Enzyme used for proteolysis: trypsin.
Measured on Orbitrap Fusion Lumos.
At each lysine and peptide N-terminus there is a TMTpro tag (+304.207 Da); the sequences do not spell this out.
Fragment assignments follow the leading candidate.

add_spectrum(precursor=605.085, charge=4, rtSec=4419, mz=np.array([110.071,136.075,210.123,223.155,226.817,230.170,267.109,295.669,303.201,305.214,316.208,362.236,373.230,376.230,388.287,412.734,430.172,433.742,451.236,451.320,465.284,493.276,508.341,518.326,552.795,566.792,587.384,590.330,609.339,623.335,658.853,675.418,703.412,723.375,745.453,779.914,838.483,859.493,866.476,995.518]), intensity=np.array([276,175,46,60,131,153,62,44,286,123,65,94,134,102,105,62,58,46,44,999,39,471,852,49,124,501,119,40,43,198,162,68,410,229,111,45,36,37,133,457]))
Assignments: 451.320 y1; 508.341 y2; 303.201 y3^2; 745.453 y5; 373.230 y5^2; 859.493 y6; 362.236 b1; 493.276 b2; 590.330 b3; 703.412 b4; 866.476 b5; 995.518 b6; 566.792 b7^2; 623.335 b8^2; 658.853 b9^2; 723.375 b10^2; 779.914 b11^2; 587.384 y3-H2O; 465.284 a2; 675.418 a4; 838.483 a5; 267.109 EH internal; 430.172 YEH internal; 110.071 immonium H; 136.075 immonium Y; 305.214 tag ion
Leading candidate: GMPLYEHIAELNGT(-h2o)PGK
Match confidence: 85%
Competing matches: nothing close
Elemental formula: C97[13C]14H175N23[15N]4O30S; Theoretical neutral mass: 2416.3070 Da; Bond coverage: 15 of 16; Stretches of unproven order: G13-T14